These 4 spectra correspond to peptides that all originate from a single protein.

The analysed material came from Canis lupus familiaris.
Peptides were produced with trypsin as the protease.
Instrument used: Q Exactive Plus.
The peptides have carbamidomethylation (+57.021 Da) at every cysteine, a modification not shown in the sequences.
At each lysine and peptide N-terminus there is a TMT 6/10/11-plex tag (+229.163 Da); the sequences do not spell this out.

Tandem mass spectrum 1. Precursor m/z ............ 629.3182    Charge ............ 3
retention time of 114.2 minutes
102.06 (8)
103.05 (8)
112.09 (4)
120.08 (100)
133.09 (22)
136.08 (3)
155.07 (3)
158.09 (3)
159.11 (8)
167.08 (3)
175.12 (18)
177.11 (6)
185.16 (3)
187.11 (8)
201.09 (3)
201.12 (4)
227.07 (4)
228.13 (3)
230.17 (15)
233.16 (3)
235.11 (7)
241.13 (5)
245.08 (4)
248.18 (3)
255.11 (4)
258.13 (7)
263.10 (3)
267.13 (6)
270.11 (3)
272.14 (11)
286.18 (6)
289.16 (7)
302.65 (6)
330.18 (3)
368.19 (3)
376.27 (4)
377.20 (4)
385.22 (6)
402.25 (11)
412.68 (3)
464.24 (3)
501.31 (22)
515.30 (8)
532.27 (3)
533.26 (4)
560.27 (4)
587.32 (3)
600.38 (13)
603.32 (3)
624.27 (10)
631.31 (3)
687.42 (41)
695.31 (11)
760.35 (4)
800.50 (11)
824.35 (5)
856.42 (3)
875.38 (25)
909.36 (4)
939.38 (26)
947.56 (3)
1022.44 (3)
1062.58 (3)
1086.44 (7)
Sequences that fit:
* M[Oxidation]SCAEDFLSVVLNR [very strong]
Annotated peaks: y1 +R (175.12), y2 +N (289.16), y3 +L (402.25), y4 +V (501.31), y5 +V (600.38), y6 +S (687.42), y7 +L (800.50), y8 +F (947.56), b1 +M[Oxidation] (377.20), b2 +S (464.24), b3 +C (624.27), b4 +A (695.31), b5 +E (824.35), b6 +D (939.38), b7 +F (1086.44), y1-NH3 (158.09), y2-NH3 (272.14), y3-NH3 (385.22), y10-H2O^2 (587.32), b3-CH4SO (560.27), b4-CH4SO (631.31), b5-CH4SO (760.35), b6-CH4SO (875.38), internal SV-CO (159.11), internal SV (187.11), internal AE (201.09), internal LS (201.12), internal ED-H2O (227.07), internal LN (228.13), internal DF-CO (235.11), internal ED (245.08), internal DF (263.10), internal SVV (286.18), immonium E (102.06), immonium R-NH3 (112.09), immonium F (120.08), cleaved tag (230.17)

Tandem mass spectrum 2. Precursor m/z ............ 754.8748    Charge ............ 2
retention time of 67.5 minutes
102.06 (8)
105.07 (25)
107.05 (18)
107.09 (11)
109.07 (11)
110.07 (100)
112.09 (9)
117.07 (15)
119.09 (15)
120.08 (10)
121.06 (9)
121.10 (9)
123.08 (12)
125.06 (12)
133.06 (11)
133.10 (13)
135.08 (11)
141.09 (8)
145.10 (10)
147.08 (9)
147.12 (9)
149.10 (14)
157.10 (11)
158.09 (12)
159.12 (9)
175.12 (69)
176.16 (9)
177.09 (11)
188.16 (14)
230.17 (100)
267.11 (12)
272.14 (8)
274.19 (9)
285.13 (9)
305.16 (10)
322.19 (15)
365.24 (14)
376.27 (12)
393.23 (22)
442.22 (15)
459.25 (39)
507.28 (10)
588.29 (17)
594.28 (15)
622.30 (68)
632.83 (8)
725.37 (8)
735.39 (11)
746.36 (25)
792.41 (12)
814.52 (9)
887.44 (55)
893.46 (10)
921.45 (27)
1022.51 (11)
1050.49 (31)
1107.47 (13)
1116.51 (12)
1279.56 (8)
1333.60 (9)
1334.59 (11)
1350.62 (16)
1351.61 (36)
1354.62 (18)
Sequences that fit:
* YNDLGEEHFR [very strong]
Annotated peaks: y1 +R (175.12), y2 +F (322.19), y3 +H (459.25), y4 +E (588.29), y7 +LGE (887.44), y9 +ND (1116.51), b1 +Y (393.23), b2 +N (507.28), b3 +D (622.30), b4 +L (735.39), b5 +G (792.41), b6 +E (921.45), b7 +E (1050.49), b8^2 +H (594.28), y1-NH3 (158.09), y2-NH3 (305.16), y3-NH3 (442.22), a1 (365.24), a6 (893.46), a7 (1022.51), precursor-NH3^2 (746.36), internal EH (267.11), internal HF (285.13), immonium E (102.06), immonium H (110.07), immonium R-NH3 (112.09), immonium F (120.08), cleaved tag (230.17)

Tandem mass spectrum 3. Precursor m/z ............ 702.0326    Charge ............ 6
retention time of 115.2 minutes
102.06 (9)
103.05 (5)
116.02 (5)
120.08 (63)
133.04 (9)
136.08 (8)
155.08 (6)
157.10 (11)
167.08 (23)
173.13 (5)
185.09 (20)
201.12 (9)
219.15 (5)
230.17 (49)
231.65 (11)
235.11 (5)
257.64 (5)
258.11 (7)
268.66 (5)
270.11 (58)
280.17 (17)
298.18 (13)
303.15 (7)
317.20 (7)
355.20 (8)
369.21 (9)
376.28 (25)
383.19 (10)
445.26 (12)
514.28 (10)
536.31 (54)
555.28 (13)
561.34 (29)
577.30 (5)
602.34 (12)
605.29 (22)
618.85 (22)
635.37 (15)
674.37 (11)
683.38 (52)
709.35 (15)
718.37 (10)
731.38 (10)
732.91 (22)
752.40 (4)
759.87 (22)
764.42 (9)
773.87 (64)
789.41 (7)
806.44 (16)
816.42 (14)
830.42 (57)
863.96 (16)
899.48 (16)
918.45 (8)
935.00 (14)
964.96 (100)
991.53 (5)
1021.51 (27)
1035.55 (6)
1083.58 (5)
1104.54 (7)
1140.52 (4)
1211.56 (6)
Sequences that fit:
* SQCLAEVERDELPGDLPSLAADFVEDKEVCK [very strong]
Annotated peaks: y1 +K (376.28), y2 +C (536.31), y2^2 (268.66), y3 +V (635.37), y4 +E (764.42), y5^2 +K (561.34), y6^2 +D (618.85), y7^2 +E (683.38), y8^2 +V (732.91), y9^2 +F (806.44), y10^2 +D (863.96), y11^2 +A (899.48), y12^2 +A (935.00), y13^2 +L (991.53), y15^2 +PS (1083.58), b1 +S (317.20), b2 +Q (445.26), b3 +C (605.29), b4 +L (718.37), b5 +A (789.41), b6 +E (918.45), b10^2 (709.35), b11^2 +E (773.87), b12^2 +L (830.42), b15^2 +PGD (964.96), b16^2 +L (1021.51), y7-H2O^2 (674.37), b18-H2O^2 (1104.54), a3 (577.30), internal PG (155.08), internal PS-CO (157.10), internal PS-H2O (167.08), internal SL-CO (173.13), internal PS (185.09), internal SL (201.12), internal AAD (258.11), internal PGD (270.11), internal LPS-H2O (280.17), internal LPS (298.18), internal PSLA (369.21), internal LPGD (383.19), internal PSLAAD (555.28), internal EDK (602.34), internal EDKE (731.38), immonium E (102.06), immonium F (120.08), immonium C(cam) (133.04), cleaved tag (230.17)

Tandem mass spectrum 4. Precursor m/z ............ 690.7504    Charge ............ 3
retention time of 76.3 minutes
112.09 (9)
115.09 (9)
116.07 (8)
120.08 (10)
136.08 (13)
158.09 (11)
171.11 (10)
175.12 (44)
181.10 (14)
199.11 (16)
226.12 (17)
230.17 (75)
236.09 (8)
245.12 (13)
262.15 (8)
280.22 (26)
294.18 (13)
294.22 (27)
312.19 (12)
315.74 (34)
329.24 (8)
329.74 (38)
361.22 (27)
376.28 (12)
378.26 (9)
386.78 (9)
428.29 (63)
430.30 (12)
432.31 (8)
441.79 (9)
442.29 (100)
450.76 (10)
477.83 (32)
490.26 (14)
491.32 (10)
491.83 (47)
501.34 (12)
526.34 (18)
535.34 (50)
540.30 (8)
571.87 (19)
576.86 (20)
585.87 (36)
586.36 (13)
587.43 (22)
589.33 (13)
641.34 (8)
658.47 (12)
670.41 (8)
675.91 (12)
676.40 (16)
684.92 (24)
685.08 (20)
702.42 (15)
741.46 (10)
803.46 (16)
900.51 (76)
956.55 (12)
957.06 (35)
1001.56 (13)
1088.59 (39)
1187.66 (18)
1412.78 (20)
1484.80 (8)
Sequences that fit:
* KAPQVSTPTLVEVSR [very strong]
Annotated peaks: y1 +R (175.12), y2 +S (262.15), y3 +V (361.22), y4 +E (490.26), y5 +V (589.33), y6 +L (702.42), y7 +T (803.46), y8 +P (900.51), y8^2 (450.76), y9 +T (1001.56), y10 +S (1088.59), y11 +V (1187.66), y13 +PQ (1412.78), b1 +K (587.43), b1^2 (294.22), b2 +A (658.47), b2^2 (329.74), b3^2 +P (378.26), b4^2 +Q (442.29), b5^2 +V (491.83), b6^2 +S (535.34), b7^2 +T (585.87), b9^2 +PT (684.92), b10^2 +L (741.46), y1-NH3 (158.09), y2-NH3 (245.12), b6-H2O^2 (526.34), b7-H2O^2 (576.86), b9-H2O^2 (675.91), b9-NH3^2 (676.40), precursor-NH3^3 (685.08), internal TP-CO (171.11), internal TP-H2O (181.10), internal TP (199.11), internal PQ (226.12), internal PTL-H2O (294.18), internal PTL (312.19), internal PTLVE (540.30), immonium R-NH3 (112.09), cleaved tag (230.17)

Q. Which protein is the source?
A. Albumin (ALB, P49822).

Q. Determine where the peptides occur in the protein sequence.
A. YNDLGEEHFR (35-44), SQCLAEVERDELPGDLPSLAADFVEDKEVCK (311-341), KAPQVSTPTLVEVSR (438-452), MSCAEDFLSVVLNR (470-483).

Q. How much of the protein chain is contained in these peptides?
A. Of the 608 residues in the protein, the peptides cover 70, or 12%.